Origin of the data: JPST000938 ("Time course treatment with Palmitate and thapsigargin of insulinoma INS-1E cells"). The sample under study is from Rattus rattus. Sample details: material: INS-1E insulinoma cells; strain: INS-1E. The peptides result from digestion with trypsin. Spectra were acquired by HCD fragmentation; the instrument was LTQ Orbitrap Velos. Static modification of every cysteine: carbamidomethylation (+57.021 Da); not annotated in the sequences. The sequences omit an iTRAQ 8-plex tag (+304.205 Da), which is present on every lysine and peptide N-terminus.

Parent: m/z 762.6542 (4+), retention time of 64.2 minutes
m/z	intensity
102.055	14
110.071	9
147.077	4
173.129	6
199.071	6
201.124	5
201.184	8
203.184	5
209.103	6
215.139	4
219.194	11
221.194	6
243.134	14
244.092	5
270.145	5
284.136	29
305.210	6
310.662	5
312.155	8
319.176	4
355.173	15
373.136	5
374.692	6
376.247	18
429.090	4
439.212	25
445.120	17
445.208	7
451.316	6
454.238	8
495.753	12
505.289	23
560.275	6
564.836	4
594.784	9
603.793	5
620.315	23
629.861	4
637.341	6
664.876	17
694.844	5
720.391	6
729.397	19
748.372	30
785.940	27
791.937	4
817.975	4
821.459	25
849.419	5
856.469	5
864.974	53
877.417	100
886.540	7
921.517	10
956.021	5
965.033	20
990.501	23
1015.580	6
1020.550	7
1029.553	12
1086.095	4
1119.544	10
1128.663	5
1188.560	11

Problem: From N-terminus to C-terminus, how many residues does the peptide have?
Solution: Peptide length = 22 residues.

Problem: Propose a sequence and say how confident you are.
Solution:
* AEDQELESLSAIEAELEKVAHQ, probability 99%

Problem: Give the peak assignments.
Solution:
b5 877.417
y13++ 864.974
b4 748.372
y2 284.136
y11++ 785.940
y12++ 821.459
b6 990.501
b2 505.289
b3 620.315
y15++ 965.033
y10++ 729.397
b1 376.247
y9++ 664.876
y3 355.173
int EL 243.134
immonium E 102.055
y16++ 1029.553
b8-H2O 1188.560
y14++ 921.517
b7 1119.544
immonium H 110.071
y4 454.238
y5 886.540
y16-H2O++ 1020.550
y6 1015.580
int AH 209.103
y10-H2O++ 720.391
int SL-CO 173.129
whole tag 305.210
int EDQ 373.136
int DQ 244.092
y15-H2O++ 956.021
a5 849.419
y7 1128.663
y13-NH3++ 856.469
int SL 201.124
y17++ 1086.095
y1 147.077
int EL-CO 215.139
y7++ 564.836

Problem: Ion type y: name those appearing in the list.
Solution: y1, y2, y3, y4, y5, y6, y7, y9, y10, y11, y12, y13, y14, y15, y16 and y17.

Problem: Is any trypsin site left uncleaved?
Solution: 1 skipped, after K18.